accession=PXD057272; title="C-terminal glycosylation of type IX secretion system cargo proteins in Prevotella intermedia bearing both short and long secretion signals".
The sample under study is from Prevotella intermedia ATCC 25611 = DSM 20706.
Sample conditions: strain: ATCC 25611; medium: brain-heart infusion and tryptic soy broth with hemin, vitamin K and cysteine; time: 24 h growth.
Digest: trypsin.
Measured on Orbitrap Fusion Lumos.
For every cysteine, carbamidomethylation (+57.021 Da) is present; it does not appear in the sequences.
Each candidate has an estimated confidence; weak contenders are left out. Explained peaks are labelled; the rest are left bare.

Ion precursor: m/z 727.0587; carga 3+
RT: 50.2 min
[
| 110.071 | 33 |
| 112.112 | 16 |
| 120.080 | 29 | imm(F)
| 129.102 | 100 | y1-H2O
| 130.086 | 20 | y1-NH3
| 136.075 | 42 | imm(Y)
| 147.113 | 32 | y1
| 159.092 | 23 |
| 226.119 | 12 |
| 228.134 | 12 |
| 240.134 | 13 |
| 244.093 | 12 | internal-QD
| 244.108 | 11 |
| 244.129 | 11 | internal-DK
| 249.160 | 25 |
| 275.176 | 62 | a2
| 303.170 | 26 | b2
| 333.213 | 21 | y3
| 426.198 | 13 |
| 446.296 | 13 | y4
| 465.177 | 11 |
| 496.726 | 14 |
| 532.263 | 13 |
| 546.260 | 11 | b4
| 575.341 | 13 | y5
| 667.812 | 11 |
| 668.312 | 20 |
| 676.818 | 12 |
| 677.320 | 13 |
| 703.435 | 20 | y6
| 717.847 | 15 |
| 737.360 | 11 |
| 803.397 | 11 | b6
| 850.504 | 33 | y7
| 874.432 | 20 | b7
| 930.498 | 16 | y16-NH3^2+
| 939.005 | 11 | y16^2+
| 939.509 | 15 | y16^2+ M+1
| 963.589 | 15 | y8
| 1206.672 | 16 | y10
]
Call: (+26)-YLQDKEAVNELFKEISVK (prob. 85%); alternatively something else (prob. 15%)
Modifications: an acetaldehyde adduct on the N-terminus
Monoisotopic mass: 2178.1572 Da
Matched intensity: 66%
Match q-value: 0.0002
Protein match: Large ribosomal subunit protein bL17 (rplQ, A0A2D3L617)
Protein's organism: Prevotella intermedia
Neutral mass: 2178.154 Da